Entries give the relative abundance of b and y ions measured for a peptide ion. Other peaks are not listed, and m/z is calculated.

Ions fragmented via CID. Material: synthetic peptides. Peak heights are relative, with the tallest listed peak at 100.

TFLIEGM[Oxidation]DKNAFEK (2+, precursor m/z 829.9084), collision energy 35
249.123	10	b(2)
276.155	8	y(2)
362.207	41	b(3)
423.224	16	y(3)
475.292	10	b(4)
494.261	18	y(4)
499.734	6	y(8)^2+
526.260	7	b(9)^2+
528.245	17	y(9)^2+
583.282	8	b(10)^2+
592.766	8	y(10)^2+
604.334	18	b(5)
608.304	24	y(5)
618.800	16	b(11)^2+
649.308	41	y(11)^2+
661.356	3	b(6)
692.334	7	b(12)^2+
705.850	100	y(12)^2+
736.399	55	y(6)
756.856	8	b(13)^2+
779.385	25	y(13)^2+
808.391	48	b(7)
851.426	8	y(7)
923.418	14	b(8)
998.461	12	y(8)
1051.513	4	b(9)
1055.483	91	y(9)
1165.556	12	b(10)
1184.525	98	y(10)
1236.593	15	b(11)
1297.609	28	y(11)
1383.661	23	b(12)
1410.693	7	y(12)
1512.704	36	b(13)

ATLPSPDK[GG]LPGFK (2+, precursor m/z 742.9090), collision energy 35
448.255	11	y(4)
459.756	1	y(7)^2+
508.282	10	y(8)^2+
519.285	1	b(9)^2+
551.798	2	y(9)^2+
561.340	2	y(5)
567.811	3	b(10)^2+
596.322	5	b(11)^2+
600.325	100	y(10)^2+
656.867	23	y(11)^2+
682.341	1	b(7)
707.390	2	y(12)^2+
803.477	3	y(6)
924.479	1	b(8)
1015.557	9	y(8)
1037.563	7	b(9)
1102.589	2	y(9)
1199.642	12	y(10)
1338.705	1	b(12)

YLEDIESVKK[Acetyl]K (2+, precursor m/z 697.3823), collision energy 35
277.155	27	b(2)
316.211	1	y(5)^2+
317.218	31	y(2)
380.732	2	y(6)^2+
406.197	10	b(3)
437.274	11	y(7)^2+
445.313	30	y(3)
494.787	13	y(8)^2+
521.224	40	b(4)
544.382	15	y(4)
559.309	83	y(9)^2+
615.851	42	y(10)^2+
624.330	1	b(10)^2+
631.414	68	y(5)
634.308	14	b(5)
760.456	100	y(6)
763.351	11	b(6)
850.383	4	b(7)
873.540	66	y(7)
949.451	7	b(8)
988.567	69	y(8)
1077.546	3	b(9)
1117.610	89	y(9)
1230.694	4	y(10)
1247.652	21	b(10)

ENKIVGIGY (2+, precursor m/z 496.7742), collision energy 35
182.081	21	y(1)
239.103	100	y(2)
244.093	2	b(2)
352.187	3	y(3)
372.188	1	b(3)
406.237	8	b(8)^2+
409.208	49	y(4)
485.272	4	b(4)
508.277	20	y(5)
584.340	10	b(5)
621.361	3	y(6)
749.456	4	y(7)
754.446	26	b(7)
811.467	8	b(8)

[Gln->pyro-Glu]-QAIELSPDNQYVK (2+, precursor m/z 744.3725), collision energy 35
296.160	8	b(3)
409.245	4	y(3)
425.203	25	b(4)
432.217	1	y(7)^2+
532.275	2	y(9)^2+
537.303	4	y(4)
538.287	31	b(5)
596.796	12	y(10)^2+
625.319	51	b(6)
651.346	3	y(5)
653.338	5	y(11)^2+
722.372	9	b(7)
766.373	2	y(6)
863.426	100	y(7)
950.458	77	y(8)
951.442	29	b(9)
1063.542	10	y(9)
1079.500	3	b(10)
1192.584	1	y(10)
1242.564	3	b(11)
1341.632	11	b(12)

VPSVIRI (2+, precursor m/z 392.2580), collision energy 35
197.128	10	b(2)
284.160	2	b(3)
288.203	1	y(2)
294.197	2	y(5)^2+
326.711	4	b(6)^2+
342.724	100	y(6)^2+
383.229	17	b(4)
401.287	7	y(3)
500.355	3	y(4)
587.388	25	y(5)
684.440	6	y(6)